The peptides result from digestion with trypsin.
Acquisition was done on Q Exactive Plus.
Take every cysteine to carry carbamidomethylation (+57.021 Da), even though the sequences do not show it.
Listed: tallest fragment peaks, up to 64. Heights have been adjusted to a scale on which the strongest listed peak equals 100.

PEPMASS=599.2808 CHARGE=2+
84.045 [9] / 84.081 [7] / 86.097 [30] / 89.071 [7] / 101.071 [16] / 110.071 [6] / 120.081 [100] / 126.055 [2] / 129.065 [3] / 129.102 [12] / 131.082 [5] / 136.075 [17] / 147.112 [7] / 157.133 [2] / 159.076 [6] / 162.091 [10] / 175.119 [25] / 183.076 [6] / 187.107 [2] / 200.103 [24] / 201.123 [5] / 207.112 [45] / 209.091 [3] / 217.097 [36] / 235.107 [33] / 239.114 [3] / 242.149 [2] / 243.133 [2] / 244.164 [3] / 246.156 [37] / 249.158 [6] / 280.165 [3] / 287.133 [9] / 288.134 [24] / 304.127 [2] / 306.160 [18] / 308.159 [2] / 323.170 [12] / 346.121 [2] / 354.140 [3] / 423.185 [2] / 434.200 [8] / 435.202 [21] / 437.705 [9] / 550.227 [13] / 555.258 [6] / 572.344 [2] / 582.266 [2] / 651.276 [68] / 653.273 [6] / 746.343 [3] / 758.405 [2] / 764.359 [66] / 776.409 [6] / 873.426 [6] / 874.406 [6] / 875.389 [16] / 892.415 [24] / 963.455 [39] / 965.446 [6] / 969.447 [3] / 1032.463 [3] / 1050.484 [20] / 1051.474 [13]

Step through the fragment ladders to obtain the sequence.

Converting the precursor at m/z 599.2808 (2+) to neutral mass gives 1196.547 Da.

Here is the y series, read from the C-terminus and starting from water plus a proton (19.018):
y1 175.119: +156.101 = R
y2 306.160: +131.041 = M
y3 435.202: +129.042 = E
y4 550.227: +115.025 = D
y5 651.276: +101.049 = T
y6 764.359: +113.083 = L/I
y8 963.455: +199.096 = a gap that fits A + Q (order open)
y9 1050.484: +87.029 = S
Between the last y ion and the whole peptide (MH+): 147.07 = F

b ions read from the N-terminal end; the starting point is a proton (1.007):
b2 235.107: +234.100 = a gap that fits A + Y, or F + S, or H + P (order open)
b4 434.200: +199.093 = a gap that fits A + Q (order open)

From these steps alone: FS[199.093]LTDEMR. Leu and Ile weigh the same, so both are written L.

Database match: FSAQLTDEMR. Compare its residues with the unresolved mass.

AQ weighs 199.096, for the gap of 199.093.
Whole peptide: calculated 1196.550 Da, measured 1196.547.

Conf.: 99%
Annotation: 84.045 is immonium E-H2O, 86.097 is immonium L/I, 101.071 is immonium Q, 120.081 is immonium F, 131.082 is internal SA-CO, 159.076 is internal SA, 175.119 is y1, 200.103 is internal AQ, 207.112 is a2, 217.097 is b2-H2O, 235.107 is b2, 242.149 is internal QL, 287.133 is internal SAQ, 288.134 is b3-H2O, 306.160 is y2, 346.121 is internal TDE, 434.200 is b4, 435.202 is y3, 437.705 is y7-H2O²⁺, 550.227 is y4, 651.276 is y5, 764.359 is y6, 963.455 is y8, 1050.484 is y9